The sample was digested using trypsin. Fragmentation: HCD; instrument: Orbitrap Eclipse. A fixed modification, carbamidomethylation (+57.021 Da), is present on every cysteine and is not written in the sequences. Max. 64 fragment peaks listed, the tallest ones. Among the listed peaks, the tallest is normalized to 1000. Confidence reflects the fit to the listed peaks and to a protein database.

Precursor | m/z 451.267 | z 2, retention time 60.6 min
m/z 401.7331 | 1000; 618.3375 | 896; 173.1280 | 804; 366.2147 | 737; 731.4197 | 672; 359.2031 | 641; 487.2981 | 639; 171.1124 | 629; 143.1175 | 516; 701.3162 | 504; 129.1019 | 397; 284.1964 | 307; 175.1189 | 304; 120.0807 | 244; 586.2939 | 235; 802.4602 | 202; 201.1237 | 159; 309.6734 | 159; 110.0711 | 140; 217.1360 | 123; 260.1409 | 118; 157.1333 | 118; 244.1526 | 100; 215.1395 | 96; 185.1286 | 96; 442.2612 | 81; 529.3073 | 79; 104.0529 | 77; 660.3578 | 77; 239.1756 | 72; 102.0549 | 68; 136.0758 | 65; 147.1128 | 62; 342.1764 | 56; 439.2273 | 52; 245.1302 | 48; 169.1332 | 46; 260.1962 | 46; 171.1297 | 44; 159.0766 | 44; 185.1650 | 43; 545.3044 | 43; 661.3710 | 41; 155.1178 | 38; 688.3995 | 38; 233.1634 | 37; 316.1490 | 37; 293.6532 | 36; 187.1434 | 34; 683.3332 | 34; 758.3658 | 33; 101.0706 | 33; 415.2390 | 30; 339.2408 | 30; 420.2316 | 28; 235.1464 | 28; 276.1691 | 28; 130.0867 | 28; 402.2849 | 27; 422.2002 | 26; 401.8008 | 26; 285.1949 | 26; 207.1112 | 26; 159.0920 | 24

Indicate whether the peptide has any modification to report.
No.

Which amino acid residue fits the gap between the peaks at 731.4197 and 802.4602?
Between the peaks lies a gap of 71.0405, matching alanine (A), for which the residue mass is 71.0371.

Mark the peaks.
{"y1": 175.1189, "y3": 359.2031, "y4": 487.2981, "y4++": 244.1526, "y5": 618.3375, "y5++": 309.6734, "y6": 731.4197, "y6++": 366.2147, "y7": 802.4602, "y7++": 401.7331, "b2": 171.1124, "b3": 284.1964, "b4": 415.2390, "y3-NH3": 342.1764, "y4-H2O++": 235.1464, "a2": 143.1175, "prec-H2O++": 442.2612, "internal AL-CO": 157.1333, "internal AL": 185.1286, "internal LM-CO": 217.1360, "internal LM": 245.1302, "internal MK": 260.1409, "Imm-M": 104.0529}

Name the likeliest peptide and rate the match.
1. VALMKPSR - confident

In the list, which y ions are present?
y1, y3, y4, y5, y6 and y7.

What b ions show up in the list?
b2, b3 and b4.

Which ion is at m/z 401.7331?
The peak at m/z 401.7331 is y7++: the last 7 residues (ALMKPSR), charge 2+.